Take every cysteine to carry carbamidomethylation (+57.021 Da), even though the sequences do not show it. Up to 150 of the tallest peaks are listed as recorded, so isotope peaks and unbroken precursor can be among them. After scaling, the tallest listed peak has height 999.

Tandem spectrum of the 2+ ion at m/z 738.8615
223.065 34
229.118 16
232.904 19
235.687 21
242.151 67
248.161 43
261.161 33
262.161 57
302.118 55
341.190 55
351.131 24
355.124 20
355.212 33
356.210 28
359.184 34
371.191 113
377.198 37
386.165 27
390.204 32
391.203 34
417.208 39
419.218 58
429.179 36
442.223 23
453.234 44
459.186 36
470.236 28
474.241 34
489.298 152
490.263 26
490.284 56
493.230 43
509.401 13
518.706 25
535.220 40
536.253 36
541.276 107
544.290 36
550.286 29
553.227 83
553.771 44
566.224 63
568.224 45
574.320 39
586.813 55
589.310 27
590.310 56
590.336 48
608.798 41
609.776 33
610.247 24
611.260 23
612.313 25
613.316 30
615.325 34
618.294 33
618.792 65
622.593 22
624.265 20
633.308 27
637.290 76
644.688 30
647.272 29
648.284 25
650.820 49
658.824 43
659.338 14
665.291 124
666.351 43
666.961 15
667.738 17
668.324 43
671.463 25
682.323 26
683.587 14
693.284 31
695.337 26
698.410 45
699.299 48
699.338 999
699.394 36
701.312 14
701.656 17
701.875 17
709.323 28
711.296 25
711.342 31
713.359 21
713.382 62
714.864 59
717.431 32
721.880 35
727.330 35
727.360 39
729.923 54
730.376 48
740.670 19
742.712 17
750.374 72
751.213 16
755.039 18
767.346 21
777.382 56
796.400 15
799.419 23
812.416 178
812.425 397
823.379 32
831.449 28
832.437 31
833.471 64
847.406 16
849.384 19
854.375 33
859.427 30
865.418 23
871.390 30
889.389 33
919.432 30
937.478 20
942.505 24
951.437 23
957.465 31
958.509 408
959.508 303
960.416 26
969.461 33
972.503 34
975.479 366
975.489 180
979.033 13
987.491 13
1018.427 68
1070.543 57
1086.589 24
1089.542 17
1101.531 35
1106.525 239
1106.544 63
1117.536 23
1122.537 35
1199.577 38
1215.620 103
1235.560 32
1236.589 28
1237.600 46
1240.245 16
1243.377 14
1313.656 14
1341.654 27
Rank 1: AAVEMYISAGEHAK, probability 0.99
Modified residues: none
Chemical formula: C64H101N17O21S
Theoretical neutral mass: 1475.7079 Da
Precursor mass error: +0.4 ppm
Explained intensity: 36%
Protein match: Intraflagellar transport protein 122 homolog (Ift122, Q6NWV3)
Position in protein: 707-720
Organism: Mus musculus
Measured neutral mass: 1475.708 Da
Order not fixed by the main ion series: A1-V3, G10-E11, H12-K14
Ion assignments: 699.338 is y7 | 812.425 is y8 | 975.479 is b10-H2O | 1106.525 is y10 | 975.489 is y9 | 665.291 is b6 | 371.191 is b4 | 541.276 is y5 | 242.151 is b3 | 553.771 is y10 2+ | 658.824 is y12-H2O 2+ | 618.294 is y11 2+ | 609.776 is y11-NH3 2+ | 355.212 is y3 | 1235.560 is y11 | 957.465 is y9-H2O | 647.272 is b6-H2O | 682.323 is y7-NH3 | 612.313 is y6 | 865.418 is b8 | 847.406 is b8-H2O | 229.118 is internal VE

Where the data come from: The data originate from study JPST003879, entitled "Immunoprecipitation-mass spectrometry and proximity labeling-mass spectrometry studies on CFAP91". In terms of species, the sample is from Mus musculus. The proteins underwent trypsin digestion.